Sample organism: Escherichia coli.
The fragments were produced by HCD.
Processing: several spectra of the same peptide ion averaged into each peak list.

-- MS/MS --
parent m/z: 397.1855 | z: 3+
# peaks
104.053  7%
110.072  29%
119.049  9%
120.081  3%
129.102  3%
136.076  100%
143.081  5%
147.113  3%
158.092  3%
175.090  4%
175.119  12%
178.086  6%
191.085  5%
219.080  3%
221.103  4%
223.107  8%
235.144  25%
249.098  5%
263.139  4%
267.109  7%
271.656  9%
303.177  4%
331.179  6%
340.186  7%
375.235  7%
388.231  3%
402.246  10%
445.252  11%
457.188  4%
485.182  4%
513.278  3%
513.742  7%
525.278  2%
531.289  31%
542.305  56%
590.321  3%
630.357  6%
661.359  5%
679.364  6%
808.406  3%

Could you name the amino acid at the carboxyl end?
R (arginine).

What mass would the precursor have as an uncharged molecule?
1188.535 Da; that is (m/z − 1.00728) times 3.

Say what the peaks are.
y1 175.119 | y4 388.231 | y5 445.252 | y6 542.305 | y6(2+) 271.656 | y7 679.364 | y7(2+) 340.186 | y8 808.406 | y10(2+) 513.742 | y1-NH3 158.092 | y6-NH3 525.278 | a2 223.107 | internal AA 143.081 | internal SM-CO 191.085 | internal SM 219.080 | internal EH-H2O 249.098 | internal EH 267.109 | internal SMEH 485.182 | imm(M) 104.053 | imm(H) 110.072 | imm(Y) 136.076

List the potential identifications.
{"YSMEHPGAAAR": "almost certain"}

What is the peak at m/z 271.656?
The annotation at m/z 271.656 is y6(2+), which stands for the last 6 residues (PGAAAR), charge 2+.